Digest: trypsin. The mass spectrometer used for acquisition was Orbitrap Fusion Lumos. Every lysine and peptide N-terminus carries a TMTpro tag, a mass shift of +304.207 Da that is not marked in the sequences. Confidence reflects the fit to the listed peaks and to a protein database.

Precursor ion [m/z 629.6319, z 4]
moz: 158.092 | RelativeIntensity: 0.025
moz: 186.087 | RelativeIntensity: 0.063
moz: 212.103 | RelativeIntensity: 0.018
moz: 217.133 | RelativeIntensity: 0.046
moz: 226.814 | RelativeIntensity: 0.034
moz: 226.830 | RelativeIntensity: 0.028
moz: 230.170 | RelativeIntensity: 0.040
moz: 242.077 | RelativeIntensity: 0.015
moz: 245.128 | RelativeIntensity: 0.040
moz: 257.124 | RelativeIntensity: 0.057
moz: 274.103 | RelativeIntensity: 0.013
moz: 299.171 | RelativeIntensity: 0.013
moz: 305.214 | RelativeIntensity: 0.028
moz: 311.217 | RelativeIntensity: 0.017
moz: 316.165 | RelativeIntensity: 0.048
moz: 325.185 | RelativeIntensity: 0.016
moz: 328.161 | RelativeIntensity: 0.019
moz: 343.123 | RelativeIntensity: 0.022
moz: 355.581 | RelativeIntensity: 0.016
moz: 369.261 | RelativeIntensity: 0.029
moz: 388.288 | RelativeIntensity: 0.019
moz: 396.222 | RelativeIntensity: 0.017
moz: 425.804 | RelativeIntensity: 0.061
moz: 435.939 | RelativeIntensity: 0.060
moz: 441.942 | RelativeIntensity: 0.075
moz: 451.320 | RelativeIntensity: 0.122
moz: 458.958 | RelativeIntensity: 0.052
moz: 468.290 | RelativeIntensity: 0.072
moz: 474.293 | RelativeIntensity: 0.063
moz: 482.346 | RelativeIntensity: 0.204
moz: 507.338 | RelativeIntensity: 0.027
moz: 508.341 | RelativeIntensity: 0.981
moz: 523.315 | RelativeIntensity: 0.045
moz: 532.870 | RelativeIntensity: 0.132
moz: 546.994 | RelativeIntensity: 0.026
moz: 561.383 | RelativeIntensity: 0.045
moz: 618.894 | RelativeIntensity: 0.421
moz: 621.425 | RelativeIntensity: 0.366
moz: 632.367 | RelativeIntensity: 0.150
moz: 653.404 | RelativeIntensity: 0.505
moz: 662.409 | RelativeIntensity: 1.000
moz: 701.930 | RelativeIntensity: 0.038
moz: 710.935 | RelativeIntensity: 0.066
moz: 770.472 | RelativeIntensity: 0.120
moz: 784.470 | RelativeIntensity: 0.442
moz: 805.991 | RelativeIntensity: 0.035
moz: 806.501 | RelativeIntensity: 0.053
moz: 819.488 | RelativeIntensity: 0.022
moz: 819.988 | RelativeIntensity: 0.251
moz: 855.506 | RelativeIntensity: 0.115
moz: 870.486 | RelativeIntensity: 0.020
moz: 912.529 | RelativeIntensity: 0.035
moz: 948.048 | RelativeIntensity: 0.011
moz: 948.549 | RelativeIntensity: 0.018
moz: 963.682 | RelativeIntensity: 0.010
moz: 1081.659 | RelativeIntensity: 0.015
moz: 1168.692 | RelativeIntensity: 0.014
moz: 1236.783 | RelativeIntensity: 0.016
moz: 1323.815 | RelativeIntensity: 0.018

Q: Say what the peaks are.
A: {"b7(2+)": 662.409, "y2": 508.341, "b7-H2O(2+)": 653.404, "b9(2+)": 784.470, "b6(2+)": 618.894, "y3": 621.425, "b10(2+)": 819.988, "b3(2+)": 482.346, "b4(2+)": 532.870, "y1": 451.320, "b11(2+)": 855.506, "b8(2+)": 710.935, "AN internal": 186.087, "b2(2+)": 425.804, "AAN internal": 257.124, "y5": 806.501, "PFA internal": 316.165, "PF-CO internal": 217.133, "b5(2+)": 561.383, "PF internal": 245.128, "b8-H2O(2+)": 701.930, "b12(2+)": 912.529, "b1(2+)": 369.261, "tag ion": 305.214, "AN-CO internal": 158.092, "AANA internal": 328.161, "b13(2+) iso1": 948.549, "b7": 1323.815, "y3(2+)": 311.217, "b6": 1236.783, "NAL internal": 299.171, "TGD internal": 274.103, "b13(2+)": 948.048, "b3": 963.682}

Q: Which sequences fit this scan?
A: KLLTGDSPFAANALGK (confidence 0.99)

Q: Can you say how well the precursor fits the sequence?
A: Calculation gives m/z 629.6321, hence an error of -0.3 ppm.